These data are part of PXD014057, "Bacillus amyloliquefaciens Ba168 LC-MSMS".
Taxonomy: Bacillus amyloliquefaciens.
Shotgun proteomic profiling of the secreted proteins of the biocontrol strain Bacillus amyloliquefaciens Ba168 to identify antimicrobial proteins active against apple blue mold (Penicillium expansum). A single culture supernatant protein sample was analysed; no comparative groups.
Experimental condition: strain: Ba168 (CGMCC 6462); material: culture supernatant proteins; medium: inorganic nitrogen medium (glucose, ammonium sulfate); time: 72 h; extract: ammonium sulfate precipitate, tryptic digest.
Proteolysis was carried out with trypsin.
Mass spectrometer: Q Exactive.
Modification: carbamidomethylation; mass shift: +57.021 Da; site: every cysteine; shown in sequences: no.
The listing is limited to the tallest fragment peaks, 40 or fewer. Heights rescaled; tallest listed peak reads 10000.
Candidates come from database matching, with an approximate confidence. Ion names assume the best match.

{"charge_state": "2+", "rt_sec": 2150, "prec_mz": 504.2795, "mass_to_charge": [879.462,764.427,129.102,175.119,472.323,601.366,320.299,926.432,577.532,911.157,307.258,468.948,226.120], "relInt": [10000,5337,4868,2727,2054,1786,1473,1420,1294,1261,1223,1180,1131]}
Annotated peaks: y1 = 175.12, b2-H2O = 226.12, y4 = 472.32, y5 = 601.37, y6 = 764.43, y7 = 879.46
Candidate sequences:
1. KDYEIALR | very strong
Mods: none | Explained intensity: 64% | Bonds covered: 5 of 7 | Species: Bacillus amyloliquefaciens | Neutral mass: 1006.544 Da | Residues whose order the peaks leave open: I5-L7